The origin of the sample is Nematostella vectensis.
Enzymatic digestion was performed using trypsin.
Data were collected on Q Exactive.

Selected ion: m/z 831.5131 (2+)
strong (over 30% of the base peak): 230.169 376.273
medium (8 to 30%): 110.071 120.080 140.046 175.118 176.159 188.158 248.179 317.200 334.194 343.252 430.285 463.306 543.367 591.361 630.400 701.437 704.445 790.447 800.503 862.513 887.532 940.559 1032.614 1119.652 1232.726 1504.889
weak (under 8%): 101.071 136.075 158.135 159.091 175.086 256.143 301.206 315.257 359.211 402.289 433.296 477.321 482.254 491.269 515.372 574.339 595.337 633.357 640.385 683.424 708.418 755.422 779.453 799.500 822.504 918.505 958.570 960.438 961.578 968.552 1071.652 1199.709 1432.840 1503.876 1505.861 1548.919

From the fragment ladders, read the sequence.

The neutral mass calculated from the precursor m/z 831.5131 and charge 2+ is 1661.012 Da.

y ions: C-terminus first, starting mass water plus a proton (19.018):
y1 376.273: +357.255 = K(+229.16)
y2 463.306: +87.033 = S
y3 591.361: +128.055 = Q
y4 704.445: +113.084 = L/I
y6 862.513: +158.068 = a gap that fits A + S, or G + T (order open)
y7 961.578: +99.065 = V
y8 1032.614: +71.036 = A
y9 1119.652: +87.038 = S
y10 1232.726: +113.074 = L/I
Difference between MH+ and the last y ion: 429.29 = a gap that fits L/I + S, or T + V, after taking off the terminal +229.16 (order open)

Stepping through the b ions from the N-terminus, beginning from a proton (1.007):
b1 317.200: +316.193 = S with the terminal +229.16
b2 430.285: +113.085 = L/I
b3 543.367: +113.082 = L/I
b4 630.400: +87.033 = S
b5 701.437: +71.037 = A
b6 800.503: +99.066 = V
b7 887.532: +87.029 = S
b8 958.570: +71.038 = A
b9 1071.652: +113.082 = L/I
b10 1199.709: +128.057 = Q
Remaining mass between the last b ion and MH+ - H2O: 444.30 = a gap that fits K(+229.16) + S (order open)

The peptide that matches is (tmt)-SLLSAVSAIQSK(tmt), with a calculated mass of 1661.013 Da. Caveat: nothing in these steps tells L from I.

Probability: 0.99
Peak assignments:
- y1, 376.273
- y2, 463.306
- y3, 591.361
- y4, 704.445
- y6, 862.513
- y7, 961.578
- y8, 1032.614
- y9, 1119.652
- y10, 1232.726
- b1, 317.200
- b2, 430.285
- b3, 543.367
- b4, 630.400
- b5, 701.437
- b6, 800.503
- b7, 887.532
- b8, 958.570
- b9, 1071.652
- b10, 1199.709
- y3-NH3, 574.339
- b5-H2O, 683.424
- b8-H2O, 940.559
- a2, 402.289
- a3, 515.372
- parent-H2O++, 822.504
- Imm-Q, 101.071
- intact tag, 230.169